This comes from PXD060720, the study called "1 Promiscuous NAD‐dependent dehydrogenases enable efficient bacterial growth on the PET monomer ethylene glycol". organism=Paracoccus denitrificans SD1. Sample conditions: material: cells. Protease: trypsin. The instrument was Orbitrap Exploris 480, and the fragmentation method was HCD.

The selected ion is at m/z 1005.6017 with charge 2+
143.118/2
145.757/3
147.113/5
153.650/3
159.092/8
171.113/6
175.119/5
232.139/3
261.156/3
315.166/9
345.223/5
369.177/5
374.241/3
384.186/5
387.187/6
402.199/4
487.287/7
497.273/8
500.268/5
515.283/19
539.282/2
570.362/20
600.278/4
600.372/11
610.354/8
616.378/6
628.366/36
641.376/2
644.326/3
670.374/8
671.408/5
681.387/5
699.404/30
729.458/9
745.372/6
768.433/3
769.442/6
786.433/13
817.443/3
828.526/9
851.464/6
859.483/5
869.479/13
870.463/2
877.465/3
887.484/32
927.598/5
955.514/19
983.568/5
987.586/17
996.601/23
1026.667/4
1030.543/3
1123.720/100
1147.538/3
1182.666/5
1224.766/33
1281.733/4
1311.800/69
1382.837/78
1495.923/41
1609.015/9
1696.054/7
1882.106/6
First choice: KGESLLASTPVVVLSAILGR (prob. 99%)
Modifications: none
Chemical formula: C90H160N24O27
Calculated mass: 2009.1885 Da
Bonds covered: 16 of 19
From protein: Aconitase (Pden_4567, A1BAT6)
Species: Paracoccus denitrificans
Neutral mass: 2009.189 Da
Marked peaks: 175.119 [y1], 232.139 [y2], 345.223 [y3], 616.378 [y6], 729.458 [y7], 828.526 [y8], 927.598 [y9], 1026.667 [y10], 1123.720 [y11], 1224.766 [y12], 1311.800 [y13], 1382.837 [y14], 1495.923 [y15], 1609.015 [y16], 1882.106 [y19], 315.166 [b3], 402.199 [b4], 515.283 [b5], 628.366 [b6], 699.404 [b7], 786.433 [b8], 887.484 [b9], 1182.666 [b12], 1281.733 [b13], 641.376 [b13^2+], 384.186 [b4-H2O], 497.273 [b5-H2O], 610.354 [b6-H2O], 681.387 [b7-H2O], 869.479 [b9-H2O], 870.463 [b9-NH3], 487.287 [a5], 600.372 [a6], 671.408 [a7], 859.483 [a9], 996.601 [precursor-H2O^2+], 387.187 [internal GESL]
Another precursor seems to contribute: AVEGSLLVVDATQGVEAQTLANVYQAIDAGHDIVPVLNK (4+), giving 147.113 [y1], 171.113 [b2], 261.156 [y2], 374.241 [y3], 570.362 [y5], 670.374 [b7], 769.442 [b8]